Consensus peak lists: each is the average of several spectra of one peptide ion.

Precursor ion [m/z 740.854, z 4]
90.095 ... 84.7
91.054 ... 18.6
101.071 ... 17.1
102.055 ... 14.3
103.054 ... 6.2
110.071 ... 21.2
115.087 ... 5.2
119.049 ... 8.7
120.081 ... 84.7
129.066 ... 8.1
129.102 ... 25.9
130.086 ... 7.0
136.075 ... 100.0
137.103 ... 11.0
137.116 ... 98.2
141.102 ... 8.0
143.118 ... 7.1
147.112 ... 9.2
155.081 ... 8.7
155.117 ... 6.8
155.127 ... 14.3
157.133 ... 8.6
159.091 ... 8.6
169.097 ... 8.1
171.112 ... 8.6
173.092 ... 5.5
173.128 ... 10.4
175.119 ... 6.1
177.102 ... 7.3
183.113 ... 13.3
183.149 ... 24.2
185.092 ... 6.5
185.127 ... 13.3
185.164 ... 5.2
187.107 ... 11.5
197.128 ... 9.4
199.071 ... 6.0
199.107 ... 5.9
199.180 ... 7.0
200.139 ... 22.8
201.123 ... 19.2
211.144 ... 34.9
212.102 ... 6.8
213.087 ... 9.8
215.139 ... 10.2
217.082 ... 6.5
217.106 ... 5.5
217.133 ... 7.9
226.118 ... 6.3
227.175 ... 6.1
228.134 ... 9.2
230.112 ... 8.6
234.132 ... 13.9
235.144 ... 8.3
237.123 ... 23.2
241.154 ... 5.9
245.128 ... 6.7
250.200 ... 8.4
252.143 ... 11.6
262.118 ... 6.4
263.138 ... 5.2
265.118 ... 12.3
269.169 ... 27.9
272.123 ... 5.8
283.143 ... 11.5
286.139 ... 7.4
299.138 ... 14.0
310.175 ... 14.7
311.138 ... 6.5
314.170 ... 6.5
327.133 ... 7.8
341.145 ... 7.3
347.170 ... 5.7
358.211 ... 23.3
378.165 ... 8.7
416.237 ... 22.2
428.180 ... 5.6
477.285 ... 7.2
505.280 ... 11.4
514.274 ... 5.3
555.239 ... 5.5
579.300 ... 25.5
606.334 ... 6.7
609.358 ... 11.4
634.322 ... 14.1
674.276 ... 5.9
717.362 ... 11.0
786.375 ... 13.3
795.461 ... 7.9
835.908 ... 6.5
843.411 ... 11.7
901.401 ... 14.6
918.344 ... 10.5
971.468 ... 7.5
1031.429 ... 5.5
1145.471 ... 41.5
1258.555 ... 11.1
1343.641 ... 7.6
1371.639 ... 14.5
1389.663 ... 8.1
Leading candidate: GKDIEGIDDEDLVNYVDVGATYYFNK(+8.01) [tentative]
Fragment annotation: immonium E = 102.055; immonium F = 120.081; immonium Y = 136.075; y1-H2O = 137.116; y1 = 155.127; b2-NH3 = 169.097; b4-NH3 2+ = 199.107; internal-GAT-H2O = 212.102; internal-VGA = 228.134; internal-GAT = 230.112; y2-NH3 = 252.143; b5-H2O 2+ = 263.138; y2 = 269.169; internal-DVG = 272.123; internal-GID = 286.139; internal-VDV = 314.170; internal-YVD = 378.165; y3 = 416.237; internal-TYY = 428.180; y4 = 579.300; y6 = 843.411; y8 = 971.468

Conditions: Species: Escherichia coli. Dissociation method: HCD.